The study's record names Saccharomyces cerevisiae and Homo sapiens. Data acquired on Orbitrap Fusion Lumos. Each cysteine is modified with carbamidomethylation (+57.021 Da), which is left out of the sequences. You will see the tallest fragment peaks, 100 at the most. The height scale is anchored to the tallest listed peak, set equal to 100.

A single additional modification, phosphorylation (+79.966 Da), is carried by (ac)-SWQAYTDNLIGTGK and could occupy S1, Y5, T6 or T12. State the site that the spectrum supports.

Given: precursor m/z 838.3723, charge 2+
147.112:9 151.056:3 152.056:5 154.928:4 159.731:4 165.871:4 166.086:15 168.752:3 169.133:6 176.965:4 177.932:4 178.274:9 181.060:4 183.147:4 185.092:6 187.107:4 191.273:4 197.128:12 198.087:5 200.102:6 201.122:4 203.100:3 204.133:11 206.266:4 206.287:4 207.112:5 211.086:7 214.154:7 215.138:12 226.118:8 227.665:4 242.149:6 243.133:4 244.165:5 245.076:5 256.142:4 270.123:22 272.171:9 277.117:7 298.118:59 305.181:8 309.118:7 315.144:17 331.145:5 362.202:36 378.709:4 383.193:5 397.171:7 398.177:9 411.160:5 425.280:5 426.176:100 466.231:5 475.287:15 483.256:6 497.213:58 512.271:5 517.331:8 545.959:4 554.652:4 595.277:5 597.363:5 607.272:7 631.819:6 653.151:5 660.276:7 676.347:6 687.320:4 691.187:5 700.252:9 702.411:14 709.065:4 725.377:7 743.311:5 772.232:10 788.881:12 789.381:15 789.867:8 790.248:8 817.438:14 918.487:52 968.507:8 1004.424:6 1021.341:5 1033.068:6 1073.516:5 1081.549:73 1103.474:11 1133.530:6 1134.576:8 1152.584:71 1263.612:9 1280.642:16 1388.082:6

Ion evidence (y10 at 1081.549, y11 at 1152.584 and y12 at 1280.642) fits S1, not Y5. Modification at S1 explains y9 at 918.487, y10 at 1081.549 and y11 at 1152.584; modification at T6 does not. The fragment evidence, y9 at 918.487, y10 at 1081.549 and y11 at 1152.584, agrees with S1 but not with T12. The answer is S1, corresponding to (ac)-S(ph)WQAYTDNLIGTGK.

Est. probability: 0.99
Peak labels: 147.112: y1, 187.107: y2-NH3, 200.102: internal QA, 204.133: y2, 298.118: b2-H3PO4, 305.181: y3, 315.144: internal WQ, 362.202: y4, 426.176: b3-H3PO4, 475.287: y5, 497.213: b4-H3PO4, 631.819: y12-H2O++, 660.276: b5-H3PO4, 702.411: y7, 789.381: precursor-H3PO4++, 817.438: y8, 918.487: y9, 1081.549: y10, 1103.474: b9-H3PO4, 1134.576: y11-H2O, 1152.584: y11, 1263.612: y12-NH3, 1280.642: y12